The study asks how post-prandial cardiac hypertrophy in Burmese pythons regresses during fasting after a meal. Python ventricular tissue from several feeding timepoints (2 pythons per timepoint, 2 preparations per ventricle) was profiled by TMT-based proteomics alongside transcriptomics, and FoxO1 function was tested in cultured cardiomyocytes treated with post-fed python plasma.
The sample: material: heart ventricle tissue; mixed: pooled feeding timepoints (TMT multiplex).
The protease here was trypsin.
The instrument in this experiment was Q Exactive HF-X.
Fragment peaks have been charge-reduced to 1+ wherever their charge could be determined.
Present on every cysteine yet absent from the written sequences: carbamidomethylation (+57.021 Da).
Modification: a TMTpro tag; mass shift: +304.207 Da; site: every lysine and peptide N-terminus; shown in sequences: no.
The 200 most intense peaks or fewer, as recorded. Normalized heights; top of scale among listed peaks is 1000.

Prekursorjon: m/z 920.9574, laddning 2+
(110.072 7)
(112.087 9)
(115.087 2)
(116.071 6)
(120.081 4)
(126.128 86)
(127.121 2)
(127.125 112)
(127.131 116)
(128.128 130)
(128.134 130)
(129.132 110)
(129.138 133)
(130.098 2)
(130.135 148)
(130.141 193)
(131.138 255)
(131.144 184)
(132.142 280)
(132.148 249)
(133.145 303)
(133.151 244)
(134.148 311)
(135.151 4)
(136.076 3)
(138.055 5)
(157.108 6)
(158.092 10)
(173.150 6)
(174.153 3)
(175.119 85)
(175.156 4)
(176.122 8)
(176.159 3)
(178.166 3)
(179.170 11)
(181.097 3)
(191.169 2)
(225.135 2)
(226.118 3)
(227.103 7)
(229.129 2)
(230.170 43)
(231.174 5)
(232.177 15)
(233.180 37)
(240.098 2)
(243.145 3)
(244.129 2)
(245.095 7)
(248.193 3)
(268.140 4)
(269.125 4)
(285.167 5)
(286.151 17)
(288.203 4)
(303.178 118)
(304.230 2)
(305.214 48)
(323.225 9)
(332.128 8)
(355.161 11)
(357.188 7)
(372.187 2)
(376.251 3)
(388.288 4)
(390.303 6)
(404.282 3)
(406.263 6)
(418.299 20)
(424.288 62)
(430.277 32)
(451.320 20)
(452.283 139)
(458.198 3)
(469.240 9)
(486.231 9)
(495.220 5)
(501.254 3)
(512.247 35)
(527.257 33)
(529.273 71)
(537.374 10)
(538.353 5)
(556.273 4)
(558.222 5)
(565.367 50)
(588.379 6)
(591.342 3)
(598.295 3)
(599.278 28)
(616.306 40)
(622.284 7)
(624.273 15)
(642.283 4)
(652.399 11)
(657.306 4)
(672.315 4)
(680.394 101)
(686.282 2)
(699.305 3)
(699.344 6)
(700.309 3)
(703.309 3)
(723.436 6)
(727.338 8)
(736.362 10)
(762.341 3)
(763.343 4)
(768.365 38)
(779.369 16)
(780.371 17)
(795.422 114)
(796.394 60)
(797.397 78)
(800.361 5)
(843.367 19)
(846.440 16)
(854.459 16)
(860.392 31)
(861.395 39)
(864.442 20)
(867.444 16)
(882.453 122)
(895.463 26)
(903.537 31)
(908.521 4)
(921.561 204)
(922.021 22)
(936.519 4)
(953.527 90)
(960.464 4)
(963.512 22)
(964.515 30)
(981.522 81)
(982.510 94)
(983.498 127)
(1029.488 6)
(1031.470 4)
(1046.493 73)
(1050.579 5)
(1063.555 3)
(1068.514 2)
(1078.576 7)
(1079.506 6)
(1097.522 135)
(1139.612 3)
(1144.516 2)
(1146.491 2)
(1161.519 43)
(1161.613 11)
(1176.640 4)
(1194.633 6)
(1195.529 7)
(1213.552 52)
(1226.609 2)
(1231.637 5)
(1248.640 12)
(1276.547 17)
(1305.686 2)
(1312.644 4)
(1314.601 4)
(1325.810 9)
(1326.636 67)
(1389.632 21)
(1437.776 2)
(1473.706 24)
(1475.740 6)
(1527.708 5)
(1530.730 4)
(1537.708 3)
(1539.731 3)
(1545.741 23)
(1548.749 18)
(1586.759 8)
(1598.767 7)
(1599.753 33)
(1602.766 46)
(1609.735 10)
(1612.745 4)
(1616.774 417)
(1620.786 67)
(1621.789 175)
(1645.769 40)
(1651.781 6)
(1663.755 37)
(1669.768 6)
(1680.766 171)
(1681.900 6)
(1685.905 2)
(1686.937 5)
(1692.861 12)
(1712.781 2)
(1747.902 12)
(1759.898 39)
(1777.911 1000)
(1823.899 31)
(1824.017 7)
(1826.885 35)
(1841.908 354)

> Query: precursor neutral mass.
Computed: 1839.900 Da. Method: (m/z − 1.00728) × 2.

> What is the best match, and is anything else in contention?
* FLDDSVPM[Oxidation]SPEQR - near certain

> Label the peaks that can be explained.
112.09 is imm. R-NH3, 120.08 is imm. F, 126.13 is tag reporter, 127.12 is tag reporter, 127.13 is tag reporter, 127.13 is tag reporter, 128.13 is tag reporter, 128.13 is tag reporter, 129.13 is tag reporter, 129.14 is tag reporter, 130.14 is tag reporter, 130.14 is tag reporter, 131.14 is tag reporter, 131.14 is tag reporter, 132.14 is tag reporter, 132.15 is tag reporter, 133.15 is tag reporter, 133.15 is tag reporter, 134.15 is tag reporter, 135.15 is tag reporter, 157.11 is y1-H2O, 158.09 is y1-NH3, 175.12 is y1, 176.12 is y1 M+1, 285.17 is y2-H2O, 286.15 is y2-NH3, 303.18 is y2, 305.21 is tag ion, 332.13 is PM[Oxidation]S internal, 355.16 is PEQ internal, 424.29 is a1, 452.28 is b1, 512.25 is y4-NH3, 529.27 is y4, 537.37 is a2, 558.22 is PM[Oxidation]SPE internal, 565.37 is b2, 598.30 is y5-H2O, 599.28 is y5-NH3, 616.31 is y5, 652.40 is a3, 680.39 is b3, 686.28 is PM[Oxidation]SPEQ internal, 699.34 is y6-CH4SO, 763.34 is y6, 795.42 is b4, 796.39 is y7-CH4SO, 843.37 is y7-NH3, 854.46 is a5, 860.39 is y7, 864.44 is b5-H2O, 882.45 is b5, 895.46 is y8-CH4SO, 953.53 is a6, 963.51 is b6-H2O, 981.52 is b6, 1046.49 is y9, 1050.58 is a7, 1078.58 is b7, 1097.52 is y10-CH4SO, 1161.52 is y10, 1161.61 is b8-CH4SO, 1248.64 is b9-CH4SO, 1276.55 is y11, 1312.64 is b9, 1389.63 is y12

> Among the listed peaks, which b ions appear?
b1, b2, b3, b4, b5, b6, b7 and b9.